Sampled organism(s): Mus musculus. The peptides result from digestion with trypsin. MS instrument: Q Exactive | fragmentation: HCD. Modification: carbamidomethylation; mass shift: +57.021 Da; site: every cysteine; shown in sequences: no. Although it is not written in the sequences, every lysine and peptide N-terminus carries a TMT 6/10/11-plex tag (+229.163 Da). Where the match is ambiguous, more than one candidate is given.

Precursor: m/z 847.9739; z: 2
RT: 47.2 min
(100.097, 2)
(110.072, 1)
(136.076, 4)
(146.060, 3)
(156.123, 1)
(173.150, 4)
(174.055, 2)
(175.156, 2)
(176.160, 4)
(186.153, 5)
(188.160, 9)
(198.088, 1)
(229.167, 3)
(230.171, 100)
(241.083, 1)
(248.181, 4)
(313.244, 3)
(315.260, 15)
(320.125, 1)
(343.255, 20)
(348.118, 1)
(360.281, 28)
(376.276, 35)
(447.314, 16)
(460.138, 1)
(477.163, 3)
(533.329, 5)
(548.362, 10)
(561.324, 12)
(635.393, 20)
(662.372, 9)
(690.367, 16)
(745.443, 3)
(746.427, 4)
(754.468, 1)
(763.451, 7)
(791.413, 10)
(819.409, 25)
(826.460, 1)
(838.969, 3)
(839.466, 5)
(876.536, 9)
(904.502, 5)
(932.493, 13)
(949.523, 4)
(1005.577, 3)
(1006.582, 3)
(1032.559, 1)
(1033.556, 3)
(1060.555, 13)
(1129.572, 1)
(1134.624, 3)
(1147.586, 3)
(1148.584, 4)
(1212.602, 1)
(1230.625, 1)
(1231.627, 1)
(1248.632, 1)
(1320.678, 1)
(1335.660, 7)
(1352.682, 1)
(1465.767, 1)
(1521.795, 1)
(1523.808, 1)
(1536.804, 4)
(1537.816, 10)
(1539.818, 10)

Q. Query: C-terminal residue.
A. The residue is lysine (K).

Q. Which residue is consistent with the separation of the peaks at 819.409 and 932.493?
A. Observed difference: 113.084. Matching residue: leucine or isoleucine (L/I). Residue mass: 113.084.

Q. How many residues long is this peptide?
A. 10 residues.

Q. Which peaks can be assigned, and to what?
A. 376.276: y1, 447.314: y2, 548.362: y3, 635.393: y4, 763.451: y5, 876.536: y6, 1005.577: y7, 1134.624: y8, 1352.682: y9, 343.255: b1, 561.324: b2, 690.367: b3, 819.409: b4, 932.493: b5, 1060.555: b6, 1147.586: b7, 1248.632: b8, 745.443: y5-H2O, 746.427: y5-NH3, 1335.660: y9-NH3, 1129.572: b7-H2O, 1230.625: b8-H2O, 315.260: a1, 533.329: a2, 662.372: a3, 791.413: a4, 904.502: a5, 1032.559: a6, 838.969: p-H2O^2+, 839.466: p-NH3^2+, 320.125: internal W[+31.9898]E-CO, 348.118: internal W[+31.9898]E, 477.163: internal W[+31.9898]EE, 230.171: whole tag, 1006.582: y7 isotope, 1148.584: b7 isotope, 1231.627: b8-H2O isotope

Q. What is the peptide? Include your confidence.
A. {"LW[+31.9898]EELQSTAK": "strong"}